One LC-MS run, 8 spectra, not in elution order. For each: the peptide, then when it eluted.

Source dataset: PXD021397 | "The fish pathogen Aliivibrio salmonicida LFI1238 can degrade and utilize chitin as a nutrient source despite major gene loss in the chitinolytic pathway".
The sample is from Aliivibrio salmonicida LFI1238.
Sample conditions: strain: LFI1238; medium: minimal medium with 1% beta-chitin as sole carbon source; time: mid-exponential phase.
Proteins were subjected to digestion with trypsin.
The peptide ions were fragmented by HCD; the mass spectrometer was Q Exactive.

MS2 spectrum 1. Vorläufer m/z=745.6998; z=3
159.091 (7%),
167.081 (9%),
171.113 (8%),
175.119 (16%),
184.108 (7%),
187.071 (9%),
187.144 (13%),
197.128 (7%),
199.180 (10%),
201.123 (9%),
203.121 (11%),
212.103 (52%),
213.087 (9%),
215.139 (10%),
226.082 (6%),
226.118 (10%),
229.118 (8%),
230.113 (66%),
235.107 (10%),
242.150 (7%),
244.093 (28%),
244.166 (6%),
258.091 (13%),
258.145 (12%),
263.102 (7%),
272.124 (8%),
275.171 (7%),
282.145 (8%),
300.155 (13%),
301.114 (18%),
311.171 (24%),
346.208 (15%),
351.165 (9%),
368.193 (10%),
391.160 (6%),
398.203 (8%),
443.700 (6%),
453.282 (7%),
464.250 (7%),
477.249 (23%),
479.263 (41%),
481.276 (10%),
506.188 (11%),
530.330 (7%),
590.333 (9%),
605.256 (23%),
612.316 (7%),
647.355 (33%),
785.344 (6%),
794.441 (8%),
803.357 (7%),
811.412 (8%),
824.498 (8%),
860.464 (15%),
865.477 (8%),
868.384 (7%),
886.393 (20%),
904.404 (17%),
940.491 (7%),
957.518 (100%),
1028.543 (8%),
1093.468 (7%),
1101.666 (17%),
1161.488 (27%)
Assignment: VN(deam)GAFDPTTMGSVPNVGLMAQK
Confidence: 0.95
Not ruled out: -
Peak identities: 957.52 (y9), 479.26 (y9(2+)), 647.36 (y6), 244.09 (N(deam)GA internal), 1161.49 (b12-H2O), 311.17 (VPN internal), 605.26 (b6), 477.25 (y4), 886.39 (b9-H2O), 904.40 (b9), 860.46 (y8), 346.21 (y3), 300.16 (PTT internal), 258.15 (y2-NH3), 368.19 (PNVG internal), 481.28 (PNVGL internal), 590.33 (y5), 398.20 (SVPN internal), 282.15 (PTT-H2O internal), 272.12 (b3), 612.32 (PNVGLM internal), 275.17 (y2), 803.36 (b8), 940.49 (y9-NH3), 391.16 (N(deam)GAF internal), 785.34 (b8-H2O)
RT (min): 51.2

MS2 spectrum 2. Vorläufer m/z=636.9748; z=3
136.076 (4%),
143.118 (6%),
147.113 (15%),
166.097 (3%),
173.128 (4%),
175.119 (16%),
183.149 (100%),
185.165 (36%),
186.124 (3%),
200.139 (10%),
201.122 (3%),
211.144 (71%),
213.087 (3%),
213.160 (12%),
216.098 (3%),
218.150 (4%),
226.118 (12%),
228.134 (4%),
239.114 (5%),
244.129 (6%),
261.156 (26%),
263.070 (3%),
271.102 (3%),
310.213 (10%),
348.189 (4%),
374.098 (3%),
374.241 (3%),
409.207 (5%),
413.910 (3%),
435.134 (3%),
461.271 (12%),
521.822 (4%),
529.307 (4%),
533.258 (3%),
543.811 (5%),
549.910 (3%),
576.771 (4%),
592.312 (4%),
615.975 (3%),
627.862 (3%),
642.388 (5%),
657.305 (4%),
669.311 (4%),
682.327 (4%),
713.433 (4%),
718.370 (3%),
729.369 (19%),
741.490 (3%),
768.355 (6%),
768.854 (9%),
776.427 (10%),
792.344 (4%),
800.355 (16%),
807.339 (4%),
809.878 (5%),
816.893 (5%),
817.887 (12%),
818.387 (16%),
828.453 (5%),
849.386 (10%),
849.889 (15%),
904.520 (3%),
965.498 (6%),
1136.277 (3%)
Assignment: PLVGDNGSGM(ox)HVHMSLNK
Confidence: 0.99
Not ruled out: -
Peak identities: 183.15 (a2), 211.14 (b2), 185.17 (LV-CO internal), 261.16 (y2), 729.37 (y6), 818.39 (y16-CH4SO(2+) isotope), 800.36 (y15(2+)), 849.89 (y16(2+)), 147.11 (y1), 461.27 (y4), 213.16 (LV internal), 817.89 (y16-CH4SO(2+)), 200.14 (LN-CO internal), 310.21 (b3), 768.85 (y15-CH4SO(2+) isotope), 768.36 (y15-CH4SO(2+)), 244.13 (y2-NH3), 965.50 (y8), 576.77 (y10-NH3(2+)), 657.31 (y12(2+)), 592.31 (y5), 228.13 (LN internal), 173.13 (SL-CO internal), 374.24 (y3), 201.12 (SL internal)
RT (min): 17.5

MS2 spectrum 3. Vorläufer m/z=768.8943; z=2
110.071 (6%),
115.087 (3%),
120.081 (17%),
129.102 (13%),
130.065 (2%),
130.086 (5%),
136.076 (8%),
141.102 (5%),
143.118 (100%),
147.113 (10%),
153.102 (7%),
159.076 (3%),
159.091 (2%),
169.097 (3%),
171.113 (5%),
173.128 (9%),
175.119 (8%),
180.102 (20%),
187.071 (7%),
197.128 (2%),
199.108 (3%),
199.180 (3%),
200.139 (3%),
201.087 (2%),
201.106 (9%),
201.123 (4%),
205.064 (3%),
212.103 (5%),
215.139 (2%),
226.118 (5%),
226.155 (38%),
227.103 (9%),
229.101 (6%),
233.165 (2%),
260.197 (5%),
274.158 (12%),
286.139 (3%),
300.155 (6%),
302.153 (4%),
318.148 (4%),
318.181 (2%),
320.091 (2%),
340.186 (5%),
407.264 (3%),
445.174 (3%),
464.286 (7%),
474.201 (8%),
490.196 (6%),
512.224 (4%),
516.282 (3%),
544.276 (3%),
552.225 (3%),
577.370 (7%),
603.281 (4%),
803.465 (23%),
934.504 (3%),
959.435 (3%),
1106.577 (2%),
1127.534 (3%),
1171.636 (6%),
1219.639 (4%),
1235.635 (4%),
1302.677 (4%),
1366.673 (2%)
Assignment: (cam)-IM(ox)GDLMPELGFLK
Confidence: 0.90
Not ruled out: -
Peak identities: 143.12 (a1), 803.47 (y7), 120.08 (imm F), 129.10 (y1-H2O), 147.11 (y1), 227.10 (PE internal), 201.11 (MP-CO internal), 464.29 (y4), 577.37 (y5), 300.16 (ELG internal), 490.20 (b4), 229.10 (MP internal), 130.09 (y1-NH3), 340.19 (PEL internal), 260.20 (y2), 171.11 (b1), 1219.64 (y11), 318.15 (b2), 603.28 (b5), 1302.68 (y12-CH4SO), 199.11 (PE-CO internal), 544.28 (PELGF internal), 286.14 (GDL internal), 934.50 (y8), 205.06 (M(ox)G internal), 407.26 (y3), 320.09 (M(ox)GD internal), 318.18 (LGF internal), 1366.67 (y12)
RT (min): 55.7

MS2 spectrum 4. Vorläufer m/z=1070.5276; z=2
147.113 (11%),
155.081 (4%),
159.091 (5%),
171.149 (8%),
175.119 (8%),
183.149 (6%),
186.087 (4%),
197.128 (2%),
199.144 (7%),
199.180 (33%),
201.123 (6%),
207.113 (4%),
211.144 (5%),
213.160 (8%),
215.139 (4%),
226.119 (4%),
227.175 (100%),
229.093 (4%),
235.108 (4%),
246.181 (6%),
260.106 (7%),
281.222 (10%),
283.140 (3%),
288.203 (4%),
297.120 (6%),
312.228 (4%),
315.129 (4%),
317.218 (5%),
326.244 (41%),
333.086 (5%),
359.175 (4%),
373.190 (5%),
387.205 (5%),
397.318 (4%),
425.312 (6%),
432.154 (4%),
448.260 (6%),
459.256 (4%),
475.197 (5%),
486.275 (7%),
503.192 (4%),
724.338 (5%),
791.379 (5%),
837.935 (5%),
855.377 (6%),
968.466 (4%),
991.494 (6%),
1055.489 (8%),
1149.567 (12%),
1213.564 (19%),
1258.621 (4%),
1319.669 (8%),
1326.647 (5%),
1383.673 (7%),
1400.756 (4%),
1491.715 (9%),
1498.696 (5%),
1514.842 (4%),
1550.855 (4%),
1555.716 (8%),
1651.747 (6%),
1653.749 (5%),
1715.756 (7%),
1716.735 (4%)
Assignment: ILVVC(cam)GN(deam)GLGTSLMM(ox)EMAVK
Confidence: 0.95
Not ruled out: -
Peak identities: 227.18 (b2), 326.24 (b3), 199.18 (a2), 1213.56 (y11), 1149.57 (y11-CH4SO), 147.11 (y1), 1491.72 (y15-CH4SO), 1555.72 (y15), 1055.49 (y9), 1319.67 (y13-CH4SO), 213.16 (LV internal), 171.15 (VV-CO internal), 260.11 (VC(cam) internal), 1383.67 (y13), 1715.76 (y16), 199.14 (VV internal), 201.12 (SL internal), 246.18 (y2), 1651.75 (y16-CH4SO), 855.38 (y7), 448.26 (y4), 991.49 (y9-CH4SO), 425.31 (b4), 724.34 (y6), 317.22 (y3), 333.09 (C(cam)GN(deam) internal), 1326.65 (y12), 1498.70 (y14), 791.38 (y7-CH4SO), 397.32 (a4), 432.15 (VC(cam)GN(deam) internal), 312.23 (LVV internal), 359.18 (VVC(cam) internal), 968.47 (y8)
RT (min): 54.8

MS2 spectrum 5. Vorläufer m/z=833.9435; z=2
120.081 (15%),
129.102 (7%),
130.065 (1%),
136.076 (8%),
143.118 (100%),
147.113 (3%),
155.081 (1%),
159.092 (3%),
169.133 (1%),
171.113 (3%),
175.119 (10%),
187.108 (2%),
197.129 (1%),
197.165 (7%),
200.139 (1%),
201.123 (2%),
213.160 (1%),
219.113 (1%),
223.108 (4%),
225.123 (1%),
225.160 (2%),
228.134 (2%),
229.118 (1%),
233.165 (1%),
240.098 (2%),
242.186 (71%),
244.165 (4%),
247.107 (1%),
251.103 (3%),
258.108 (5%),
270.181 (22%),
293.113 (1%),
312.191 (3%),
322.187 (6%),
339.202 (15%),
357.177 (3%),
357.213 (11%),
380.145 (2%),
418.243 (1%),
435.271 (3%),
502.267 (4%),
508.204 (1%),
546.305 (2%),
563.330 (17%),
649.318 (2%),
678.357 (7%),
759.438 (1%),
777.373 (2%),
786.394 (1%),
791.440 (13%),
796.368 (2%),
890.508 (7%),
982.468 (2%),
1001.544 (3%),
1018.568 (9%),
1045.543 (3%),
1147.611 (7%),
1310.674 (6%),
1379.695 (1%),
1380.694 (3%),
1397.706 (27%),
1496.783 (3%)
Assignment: (cam)-IVSYEQVLDQLFR
Confidence: 0.85
Not ruled out: -
Peak identities: 143.12 (a1), 242.19 (a2), 1397.71 (y11), 270.18 (b2), 563.33 (y4), 120.08 (imm F), 339.20 (b3-H2O), 791.44 (y6), 357.21 (b3), 175.12 (y1), 1018.57 (y8), 136.08 (imm Y), 890.51 (y7), 1147.61 (y9), 678.36 (y5), 322.19 (y2), 1310.67 (y10), 258.11 (EQ internal), 223.11 (SY-CO internal), 502.27 (b4-H2O), 251.10 (SY internal), 1001.54 (y8-NH3), 435.27 (y3), 1496.78 (y12), 171.11 (b1), 357.18 (EQV internal), 380.15 (SYE internal), 187.11 (VS internal), 201.12 (LD-CO internal), 240.10 (EQ-H2O internal), 649.32 (b5), 546.31 (y4-NH3), 777.37 (b6), 228.13 (QV internal), 213.16 (VL internal), 508.20 (SYEQ internal), 200.14 (QV-CO internal), 293.11 (YE internal), 1379.70 (y11-H2O), 229.12 (LD internal), 418.24 (y3-NH3)
RT (min): 67.7

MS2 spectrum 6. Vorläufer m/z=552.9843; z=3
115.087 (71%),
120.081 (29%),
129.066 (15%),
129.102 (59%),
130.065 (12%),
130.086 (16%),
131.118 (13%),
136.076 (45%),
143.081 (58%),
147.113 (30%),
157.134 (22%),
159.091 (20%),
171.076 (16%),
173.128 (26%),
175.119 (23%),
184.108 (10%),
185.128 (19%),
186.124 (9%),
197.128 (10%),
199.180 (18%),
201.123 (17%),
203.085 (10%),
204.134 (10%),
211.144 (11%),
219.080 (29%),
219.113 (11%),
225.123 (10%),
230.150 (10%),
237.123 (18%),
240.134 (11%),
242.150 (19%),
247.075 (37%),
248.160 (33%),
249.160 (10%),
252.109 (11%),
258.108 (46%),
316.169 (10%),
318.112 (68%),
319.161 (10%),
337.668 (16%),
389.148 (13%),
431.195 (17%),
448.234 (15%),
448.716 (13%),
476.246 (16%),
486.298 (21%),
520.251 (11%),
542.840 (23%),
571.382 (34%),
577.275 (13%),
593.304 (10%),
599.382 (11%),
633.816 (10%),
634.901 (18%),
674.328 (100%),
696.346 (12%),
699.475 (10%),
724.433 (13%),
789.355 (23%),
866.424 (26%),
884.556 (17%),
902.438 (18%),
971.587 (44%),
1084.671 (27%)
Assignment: AADMAIISGQKPLITK
Confidence: 0.99
Not ruled out: -
Peak identities: 115.09 (a2), 318.11 (ADM internal), 129.10 (y1-H2O), 143.08 (b2), 258.11 (b3), 971.59 (y9), 571.38 (y5), 248.16 (y2), 147.11 (y1), 1084.67 (y10), 542.84 (y10(2+)), 486.30 (y9(2+)), 634.90 (y12(2+)), 884.56 (y8), 431.20 (DMAI internal), 130.09 (y1-NH3), 389.15 (b4), 599.38 (y11(2+)), 230.15 (y2-H2O), 699.48 (y6), 316.17 (MAI internal)
RT (min): 28.0

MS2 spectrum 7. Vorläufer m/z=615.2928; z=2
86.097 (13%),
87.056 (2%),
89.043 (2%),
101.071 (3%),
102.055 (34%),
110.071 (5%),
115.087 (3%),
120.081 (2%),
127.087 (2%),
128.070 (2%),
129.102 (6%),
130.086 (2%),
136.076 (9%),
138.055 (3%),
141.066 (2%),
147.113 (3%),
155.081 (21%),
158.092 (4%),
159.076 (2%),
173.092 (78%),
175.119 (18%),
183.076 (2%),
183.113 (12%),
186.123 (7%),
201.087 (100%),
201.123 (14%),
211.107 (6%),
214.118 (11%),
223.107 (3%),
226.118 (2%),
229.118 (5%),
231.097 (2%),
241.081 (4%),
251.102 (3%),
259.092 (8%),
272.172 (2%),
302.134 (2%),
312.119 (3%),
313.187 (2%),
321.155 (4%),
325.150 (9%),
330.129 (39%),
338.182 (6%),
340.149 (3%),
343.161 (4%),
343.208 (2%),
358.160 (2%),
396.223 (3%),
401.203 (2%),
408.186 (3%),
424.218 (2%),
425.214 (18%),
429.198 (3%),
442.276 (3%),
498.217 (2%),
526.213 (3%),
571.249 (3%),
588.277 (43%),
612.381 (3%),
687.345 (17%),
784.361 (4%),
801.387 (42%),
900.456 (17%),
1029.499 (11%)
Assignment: AEEVNVYSYR
Confidence: 0.99
Not ruled out: -
Peak identities: 201.09 (b2), 173.09 (a2), 588.28 (y4), 801.39 (y6), 330.13 (b3), 102.06 (imm E), 425.21 (y3), 175.12 (y1), 900.46 (y7), 687.35 (y5), 201.12 (EV-CO internal), 1029.50 (y8), 214.12 (VN internal), 136.08 (imm Y), 325.15 (EVN-H2O internal), 259.09 (EE internal), 186.12 (VN-CO internal), 338.18 (y2), 211.11 (EV-H2O internal), 229.12 (EV internal), 321.16 (y2-NH3), 343.16 (EVN internal), 241.08 (EE-H2O internal), 784.36 (y6-NH3), 158.09 (y1-NH3), 312.12 (b3-H2O), 429.20 (b4), 223.11 (YS-CO internal), 340.15 (EEV-H2O internal), 408.19 (y3-NH3), 571.25 (y4-NH3), 526.21 (b5-NH3), 251.10 (YS internal), 401.20 (a4), 302.13 (a3), 231.10 (EE-CO internal), 87.06 (imm N), 358.16 (EEV internal), 313.19 (VNV internal), 183.08 (b2-H2O)
RT (min): 21.4

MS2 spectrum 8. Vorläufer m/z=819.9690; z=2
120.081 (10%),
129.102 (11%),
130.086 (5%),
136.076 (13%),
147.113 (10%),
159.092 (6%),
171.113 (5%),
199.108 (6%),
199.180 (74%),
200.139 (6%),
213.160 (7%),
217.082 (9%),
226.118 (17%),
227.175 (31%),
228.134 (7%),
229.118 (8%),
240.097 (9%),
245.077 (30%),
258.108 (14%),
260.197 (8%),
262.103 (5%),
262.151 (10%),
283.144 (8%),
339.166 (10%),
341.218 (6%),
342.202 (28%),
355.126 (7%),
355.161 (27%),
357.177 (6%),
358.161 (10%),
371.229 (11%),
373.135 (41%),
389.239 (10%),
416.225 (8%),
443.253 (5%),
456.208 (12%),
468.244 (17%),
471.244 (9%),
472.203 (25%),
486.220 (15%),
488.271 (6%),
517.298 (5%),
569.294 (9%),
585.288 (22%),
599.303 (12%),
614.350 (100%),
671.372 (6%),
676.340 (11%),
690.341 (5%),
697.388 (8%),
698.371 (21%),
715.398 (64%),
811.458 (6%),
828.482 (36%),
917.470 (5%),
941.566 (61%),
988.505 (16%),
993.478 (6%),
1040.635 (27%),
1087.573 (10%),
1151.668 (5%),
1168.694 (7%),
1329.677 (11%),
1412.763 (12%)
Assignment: IIDEQVLITPQELK
Confidence: 0.99
Not ruled out: -
Peak identities: 614.35 (y5), 199.18 (a2), 715.40 (y6), 941.57 (y8), 373.14 (DEQ internal), 828.48 (y7), 227.18 (b2), 245.08 (DE internal), 342.20 (b3), 1040.64 (y9), 355.16 (PQE internal), 472.20 (DEQV internal), 698.37 (b6), 226.12 (PQ internal), 468.24 (PQEL internal), 486.22 (IDEQ internal), 258.11 (EQ internal), 599.30 (b5), 456.21 (TPQE internal), 1412.76 (y12), 129.10 (y1-H2O), 371.23 (y3-H2O), 389.24 (y3), 339.17 (EQV-H2O internal), 147.11 (y1), 358.16 (IDE internal), 471.24 (b4), 240.10 (EQ-H2O internal), 217.08 (DE-CO internal), 260.20 (y2), 229.12 (ID internal), 697.39 (y6-H2O), 1168.69 (y10), 228.13 (QV internal), 355.13 (DEQ-H2O internal), 213.16 (VL internal), 811.46 (b7), 199.11 (TP internal), 200.14 (QV-CO internal), 341.22 (QVL internal), 357.18 (EQV internal), 130.09 (y1-NH3), 1151.67 (y10-NH3), 171.11 (TP-CO internal), 517.30 (y4), 443.25 (a4)
RT (min): 41.9